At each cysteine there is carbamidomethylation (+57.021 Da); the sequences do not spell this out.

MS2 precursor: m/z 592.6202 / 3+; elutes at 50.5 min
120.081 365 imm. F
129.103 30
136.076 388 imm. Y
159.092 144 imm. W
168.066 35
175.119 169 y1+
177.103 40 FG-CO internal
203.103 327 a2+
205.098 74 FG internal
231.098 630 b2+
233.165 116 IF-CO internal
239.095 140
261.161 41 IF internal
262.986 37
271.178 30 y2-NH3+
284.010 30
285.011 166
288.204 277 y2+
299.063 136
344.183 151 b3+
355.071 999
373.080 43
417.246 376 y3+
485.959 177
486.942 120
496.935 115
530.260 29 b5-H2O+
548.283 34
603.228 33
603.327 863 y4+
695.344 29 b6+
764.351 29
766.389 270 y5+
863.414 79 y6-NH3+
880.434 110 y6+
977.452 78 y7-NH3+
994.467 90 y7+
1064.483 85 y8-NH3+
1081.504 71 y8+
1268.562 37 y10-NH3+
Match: TEIFGFSNNYWELR (confidence 99%)
Mods: none
Formula: C83H114N20O24
Intensity explained: 70%
Cleavages seen: 10 of 13
From protein: Sister chromatid cohesion protein DCC1 (DSCC1, Q9BVC3)
Neutral mass: 1774.839 Da
Order taken from the database: T1-E2, F4-F6

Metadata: Derived from Homo sapiens. Frag. method: HCD.